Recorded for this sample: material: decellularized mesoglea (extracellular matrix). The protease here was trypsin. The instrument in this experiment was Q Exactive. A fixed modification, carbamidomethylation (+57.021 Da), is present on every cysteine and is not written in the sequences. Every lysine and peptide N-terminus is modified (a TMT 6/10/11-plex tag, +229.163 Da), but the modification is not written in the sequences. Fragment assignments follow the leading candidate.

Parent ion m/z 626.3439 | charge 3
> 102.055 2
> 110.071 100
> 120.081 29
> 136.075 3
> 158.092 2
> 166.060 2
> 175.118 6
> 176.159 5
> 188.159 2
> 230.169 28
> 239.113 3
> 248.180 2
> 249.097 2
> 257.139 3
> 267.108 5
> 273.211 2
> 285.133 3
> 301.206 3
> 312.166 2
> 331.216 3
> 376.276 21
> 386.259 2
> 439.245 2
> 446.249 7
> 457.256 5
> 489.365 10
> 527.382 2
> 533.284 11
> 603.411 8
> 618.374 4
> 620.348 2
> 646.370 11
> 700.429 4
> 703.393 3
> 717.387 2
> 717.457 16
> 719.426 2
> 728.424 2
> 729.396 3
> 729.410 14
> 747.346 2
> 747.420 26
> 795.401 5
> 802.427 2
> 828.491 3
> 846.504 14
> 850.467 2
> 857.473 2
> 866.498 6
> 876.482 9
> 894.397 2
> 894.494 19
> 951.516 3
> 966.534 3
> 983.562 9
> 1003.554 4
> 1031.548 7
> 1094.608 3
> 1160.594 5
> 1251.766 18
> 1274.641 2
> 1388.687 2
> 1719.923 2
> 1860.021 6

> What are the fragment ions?
376.276 [y1]; 489.365 [y2]; 603.411 [y3]; 717.457 [y4]; 846.504 [y5]; 983.562 [y6]; 446.249 [b2]; 533.284 [b3]; 646.370 [b4]; 747.420 [b5]; 894.494 [b6]; 1031.548 [b7]; 1160.594 [b8]; 1274.641 [b9]; 1388.687 [b10]; 700.429 [y4-NH3]; 828.491 [y5-H2O]; 966.534 [y6-NH3]; 729.410 [b5-H2O]; 876.482 [b6-H2O]; 618.374 [a4]; 719.426 [a5]; 866.498 [a6]; 1003.554 [a7]; 620.348 [parent-H2O 3+]; 102.055 [immonium E]; 110.071 [immonium H]; 120.081 [immonium F]

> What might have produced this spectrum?
TDSITFHENNLK [99%]

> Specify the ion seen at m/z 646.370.
You are looking at b4 at m/z 646.370, which corresponds to the first 4 residues (TDSI), charge 1+.

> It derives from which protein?
Uncharacterized protein (NEMVEDRAFT_v1g242587, A7S3E8), residues 267 to 278.

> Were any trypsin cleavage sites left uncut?
Missed cleavages: none.

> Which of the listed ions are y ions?
y1, y2, y3, y4, y5 and y6.